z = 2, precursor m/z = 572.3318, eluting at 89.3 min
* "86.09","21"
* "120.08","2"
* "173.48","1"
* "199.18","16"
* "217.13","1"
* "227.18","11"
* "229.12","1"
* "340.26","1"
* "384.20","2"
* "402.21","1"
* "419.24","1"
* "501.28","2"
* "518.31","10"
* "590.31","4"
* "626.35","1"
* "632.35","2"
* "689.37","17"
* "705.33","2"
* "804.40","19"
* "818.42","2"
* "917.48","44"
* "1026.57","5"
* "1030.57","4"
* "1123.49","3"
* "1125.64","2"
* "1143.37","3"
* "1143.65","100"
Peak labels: y(4) (518.31), y(5) +N (632.35), y(6) +G (689.37), y(7) +D (804.40), y(8) +L (917.48), y(9) +L (1030.57), b(2) +LL (227.18), b(3) +L (340.26), b(6) +DGN (626.35), b(9) +PFR (1026.57), y(4)-17 (501.28), a(2) (199.18), precursor (1143.65), int. LD (229.12), imm(L/I) (86.09), imm(F) (120.08)
Matches: {"LLLDGNPFRV": "99%"}
Theoretical neutral mass: 1142.6448 Da
Precursor error: +3.7 ppm
Cleavages seen: 7 of 9
Organism: Homo sapiens
Measured neutral mass: 1142.649 Da
Order not shown by the fragments: P7-R9

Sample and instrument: organism=Homo sapiens. Sample details: run type: fraction series; strain: SK-N-MC expressing HLA-A*02:01; material: cells; health: Ewing sarcoma; treatment: untreated; extract: HLA class I peptides (bb7.2 immunoprecipitation); fraction: 5. The analysis was done without digesting the sample with a protease. The instrument in this experiment was Orbitrap Fusion.